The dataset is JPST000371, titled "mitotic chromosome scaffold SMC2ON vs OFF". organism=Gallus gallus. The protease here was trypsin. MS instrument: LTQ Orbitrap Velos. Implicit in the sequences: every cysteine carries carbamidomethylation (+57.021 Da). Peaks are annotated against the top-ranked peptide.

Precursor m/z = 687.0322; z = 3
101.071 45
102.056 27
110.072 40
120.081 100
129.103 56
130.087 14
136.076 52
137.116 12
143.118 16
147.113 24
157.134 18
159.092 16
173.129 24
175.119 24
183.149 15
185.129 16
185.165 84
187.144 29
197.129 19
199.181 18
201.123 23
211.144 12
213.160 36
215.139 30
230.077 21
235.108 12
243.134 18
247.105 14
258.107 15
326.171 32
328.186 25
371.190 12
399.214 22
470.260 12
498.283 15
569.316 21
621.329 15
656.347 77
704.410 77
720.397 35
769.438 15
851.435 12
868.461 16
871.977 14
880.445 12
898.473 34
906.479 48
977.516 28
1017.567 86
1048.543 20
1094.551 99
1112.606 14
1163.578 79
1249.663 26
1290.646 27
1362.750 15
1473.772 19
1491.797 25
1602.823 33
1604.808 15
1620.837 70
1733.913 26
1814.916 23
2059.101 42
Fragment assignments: 656.347 y6; 1620.837 y14; 101.071 imm(Q); 110.072 imm(H); 898.473 y8; 1602.823 y14-18; 326.171 b3; 1290.646 b11; 102.056 imm(E); 1733.913 y15; 1249.663 y11; 1491.797 y13; 175.119 y1; 399.214 y3; 569.316 y5; 1048.543 b9; 197.129 a2; 498.283 y4; 1362.750 y12; 769.438 y7; 1112.606 y10
Best hit: [-17.0265]-QLTLEELHTIEISAVHSR
Confidence: 0.99
Modifications: cyclisation to pyroglutamate on the N-terminus
Theoretical neutral mass: 2058.0746 Da
Mass error: +0.1 ppm
Share of listed intensity explained: 32%
Bonds covered: 14 of 17